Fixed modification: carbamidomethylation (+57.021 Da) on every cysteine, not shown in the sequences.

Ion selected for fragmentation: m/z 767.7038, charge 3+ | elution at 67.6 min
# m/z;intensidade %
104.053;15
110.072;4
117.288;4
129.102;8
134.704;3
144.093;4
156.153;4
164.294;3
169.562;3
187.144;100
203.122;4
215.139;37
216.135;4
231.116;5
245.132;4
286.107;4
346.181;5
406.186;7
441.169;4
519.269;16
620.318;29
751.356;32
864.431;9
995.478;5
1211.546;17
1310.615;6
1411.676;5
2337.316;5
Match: TIMVDDSKTVTDMLMTICAR (0.99)
Mods: only the fixed ones
Chemical formula: C94H165N25O33S4
Explained intensity: 87%
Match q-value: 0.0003
From protein: Talin-1 (TLN1, Q9Y490)
Protein positions: 99-118
Protein's organism: Homo sapiens
Neutral mass: 2300.090 Da
Explained peaks:
406.186: y3
519.269: y4
620.318: y5
751.356: y6
864.431: y7
995.478: y8
1211.546: y10
1310.615: y11
1411.676: y12
215.139: b2
346.181: b3
187.144: a2
203.122: int MV-CO
216.135: int SK
231.116: int MV
245.132: int IM
104.053: imm M

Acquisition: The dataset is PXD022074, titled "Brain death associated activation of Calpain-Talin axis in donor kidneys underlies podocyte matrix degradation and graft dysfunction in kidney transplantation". organism=Homo sapiens. The sample: run type: fraction series; material: kidney cortex biopsy, pooled; fraction: gel slice 04. The protease used was trypsin. The instrument used was Q Exactive HF.